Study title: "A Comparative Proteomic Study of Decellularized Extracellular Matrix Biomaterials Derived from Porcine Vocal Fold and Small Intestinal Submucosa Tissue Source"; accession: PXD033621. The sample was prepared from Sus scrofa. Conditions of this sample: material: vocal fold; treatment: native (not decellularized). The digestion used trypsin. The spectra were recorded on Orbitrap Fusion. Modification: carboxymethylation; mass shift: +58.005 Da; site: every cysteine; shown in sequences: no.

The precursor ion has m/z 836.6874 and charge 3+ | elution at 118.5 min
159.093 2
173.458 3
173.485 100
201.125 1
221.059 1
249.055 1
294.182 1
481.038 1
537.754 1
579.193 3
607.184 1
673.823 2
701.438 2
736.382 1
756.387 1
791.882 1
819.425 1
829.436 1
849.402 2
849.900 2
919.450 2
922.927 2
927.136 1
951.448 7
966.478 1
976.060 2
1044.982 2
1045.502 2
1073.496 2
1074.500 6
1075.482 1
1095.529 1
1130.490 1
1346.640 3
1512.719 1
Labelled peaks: 159.09 = imm(W), 221.06 = a2, 249.06 = b2, 294.18 = y2, 607.18 = b5, 791.88 = y14²⁺, 829.44 = y7, 849.40 = y15²⁺, 849.90 = y15²⁺ 13C, 922.93 = y16²⁺, 951.45 = y17²⁺, 966.48 = y8, 1095.53 = y9, 1130.49 = y20²⁺
Candidate sequences: {"CSDGWGFDASTLDEHGAM(+15.99)LFFK": "fairly confident"}
Modified residues: oxidation on M18
Monoisotopic mass: 2507.0410 Da
Error: -0.2 ppm
Bond coverage: 9 of 21
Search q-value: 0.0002
Organism: Sus scrofa
Measured neutral mass: 2507.040 Da